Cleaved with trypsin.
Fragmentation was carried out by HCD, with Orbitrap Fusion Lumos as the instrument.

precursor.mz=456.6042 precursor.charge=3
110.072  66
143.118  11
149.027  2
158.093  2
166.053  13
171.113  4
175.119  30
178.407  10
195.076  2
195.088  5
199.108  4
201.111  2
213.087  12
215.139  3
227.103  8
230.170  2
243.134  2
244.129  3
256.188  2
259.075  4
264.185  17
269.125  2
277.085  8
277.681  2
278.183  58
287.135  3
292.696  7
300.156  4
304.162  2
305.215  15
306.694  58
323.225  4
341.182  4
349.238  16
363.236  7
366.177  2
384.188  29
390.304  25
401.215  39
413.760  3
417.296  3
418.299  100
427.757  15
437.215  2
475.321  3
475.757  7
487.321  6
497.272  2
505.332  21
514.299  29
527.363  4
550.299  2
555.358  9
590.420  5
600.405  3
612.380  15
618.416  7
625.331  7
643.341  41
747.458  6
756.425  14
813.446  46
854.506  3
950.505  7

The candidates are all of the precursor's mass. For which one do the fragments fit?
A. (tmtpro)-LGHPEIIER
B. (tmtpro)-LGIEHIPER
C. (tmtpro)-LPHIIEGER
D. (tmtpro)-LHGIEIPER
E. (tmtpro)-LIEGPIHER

Select D ((tmtpro)-LHGIEIPER). Counting the matched b and y ions gives 9 for A, 11 for B, 5 for C, 18 for D and 5 for E.

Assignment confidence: firm, 99%
Assigned peaks: imm(H) (110.072), GI-CO internal (143.118), y1-NH3 (158.093), GI internal (171.113), y1 (175.119), HG internal (195.088), PE-CO internal (199.108), y3++ (201.111), IE-CO internal (215.139), PE internal (227.103), IE internal (243.134), b2++ (278.183), y2-NH3 (287.135), GIE internal (300.156), y2 (304.162), intact tag (305.215), b3++ (306.694), b4++ (363.236), y3-NH3 (384.188), a1 (390.304), y3 (401.215), b1 (418.299), b5++ (427.757), HGIE internal (437.215), y8++ (475.757), y4-NH3 (497.272), y4 (514.299), a2 (527.363), b2 (555.358), b3 (612.380), y5-H2O (625.331), y5 (643.341), y6 (756.425), y7 (813.446), b5 (854.506), y8 (950.505)